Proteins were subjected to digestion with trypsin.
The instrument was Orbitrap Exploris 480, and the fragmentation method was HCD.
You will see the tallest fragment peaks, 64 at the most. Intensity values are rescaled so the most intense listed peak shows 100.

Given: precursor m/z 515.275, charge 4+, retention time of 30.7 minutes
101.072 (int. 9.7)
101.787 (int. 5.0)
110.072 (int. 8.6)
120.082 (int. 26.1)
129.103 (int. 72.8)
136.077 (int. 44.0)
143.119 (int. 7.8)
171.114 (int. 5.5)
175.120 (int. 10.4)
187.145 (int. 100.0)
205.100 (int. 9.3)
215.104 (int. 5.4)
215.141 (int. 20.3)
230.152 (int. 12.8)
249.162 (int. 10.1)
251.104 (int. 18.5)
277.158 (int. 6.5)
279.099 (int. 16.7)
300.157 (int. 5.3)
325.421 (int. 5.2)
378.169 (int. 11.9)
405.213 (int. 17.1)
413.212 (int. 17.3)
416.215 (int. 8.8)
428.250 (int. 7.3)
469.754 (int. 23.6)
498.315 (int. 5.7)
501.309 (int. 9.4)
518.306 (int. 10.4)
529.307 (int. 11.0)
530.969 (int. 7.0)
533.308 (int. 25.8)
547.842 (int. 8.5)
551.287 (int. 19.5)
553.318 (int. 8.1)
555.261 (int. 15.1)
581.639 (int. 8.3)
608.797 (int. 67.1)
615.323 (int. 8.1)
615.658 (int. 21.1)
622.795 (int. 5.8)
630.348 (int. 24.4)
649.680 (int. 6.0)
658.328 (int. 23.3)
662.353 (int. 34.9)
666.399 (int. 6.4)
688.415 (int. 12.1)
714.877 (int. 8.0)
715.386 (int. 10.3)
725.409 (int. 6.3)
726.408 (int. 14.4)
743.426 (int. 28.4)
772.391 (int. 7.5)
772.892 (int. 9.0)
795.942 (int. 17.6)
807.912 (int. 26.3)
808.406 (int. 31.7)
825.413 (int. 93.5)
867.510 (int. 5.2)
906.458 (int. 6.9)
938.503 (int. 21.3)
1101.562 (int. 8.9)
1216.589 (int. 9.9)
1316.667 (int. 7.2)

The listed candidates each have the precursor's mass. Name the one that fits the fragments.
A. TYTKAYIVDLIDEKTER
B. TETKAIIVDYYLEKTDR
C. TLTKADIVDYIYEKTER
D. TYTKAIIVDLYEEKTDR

Final answer: C, TLTKADIVDYIYEKTER.

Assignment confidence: very strong
Peak assignments: 175.120 y1 +R; 405.213 y3 +TE; 533.308 y4 +K; 662.353 y5 +E; 825.413 y6 +Y; 413.212 y6++; 938.503 y7 +I; 469.754 y7++; 1101.562 y8 +Y; 551.287 y8++; 1216.589 y9 +D; 608.797 y9++; 658.328 y10++ +V; 714.877 y11++ +I; 772.391 y12++ +D; 807.912 y13++ +A; 581.639 y14+++ +K; 615.323 y15+++ +T; 215.141 b2 +TL; 630.348 b6; 743.426 b7 +I; 249.162 b5-H2O++; 726.408 b7-NH3; 187.145 a2; 215.104 int(VD); 230.152 int(TK); 251.104 int(DY-CO); 277.158 int(YI); 279.099 int(DY); 300.157 int(ADI); 378.169 int(VDY); 416.215 int(TKAD); 428.250 int(KADI); 136.077 Imm-Y; 772.892 y12++ isotope; 808.406 y13++ isotope